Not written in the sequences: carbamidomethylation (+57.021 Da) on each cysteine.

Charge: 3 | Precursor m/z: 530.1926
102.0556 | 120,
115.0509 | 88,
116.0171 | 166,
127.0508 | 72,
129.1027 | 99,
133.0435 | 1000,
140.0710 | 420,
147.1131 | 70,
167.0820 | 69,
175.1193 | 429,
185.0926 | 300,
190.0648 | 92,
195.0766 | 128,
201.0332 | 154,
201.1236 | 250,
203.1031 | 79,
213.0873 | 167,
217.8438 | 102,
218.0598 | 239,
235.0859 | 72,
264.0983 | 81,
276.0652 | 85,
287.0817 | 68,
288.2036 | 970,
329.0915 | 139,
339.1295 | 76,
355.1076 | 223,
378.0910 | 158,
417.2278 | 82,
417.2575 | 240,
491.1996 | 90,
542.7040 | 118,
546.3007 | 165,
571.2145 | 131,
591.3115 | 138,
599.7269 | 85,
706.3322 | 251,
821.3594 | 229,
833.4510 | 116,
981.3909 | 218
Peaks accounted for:
- a1, 102.0556
- imm. C(cam), 133.0435
- y1, 175.1193
- a2, 203.1031
- b2-18, 213.0873
- int CGC, 378.0910
- y2, 417.2575
- y6^2+, 491.1996
- y3, 546.3007
- y7^2+, 571.2145
- y8^2+, 599.7269
- y4, 706.3322
- y5, 821.3594
- y6, 981.3909
Top hit: ETCGCCDCEK[GG]R
Confidence: 99%
Error: +1.6 ppm | Matched intensity: 43% | Protein: Collagen alpha-2(VI) chain (COL6A2, P12110) | Position in protein: 600-610 | Precursor neutral mass: 1587.556 Da

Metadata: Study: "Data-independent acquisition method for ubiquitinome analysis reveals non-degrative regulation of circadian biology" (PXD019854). Sample organism: Homo sapiens. Enzyme: trypsin. Fragmentation was carried out by HCD, with Q Exactive as the instrument.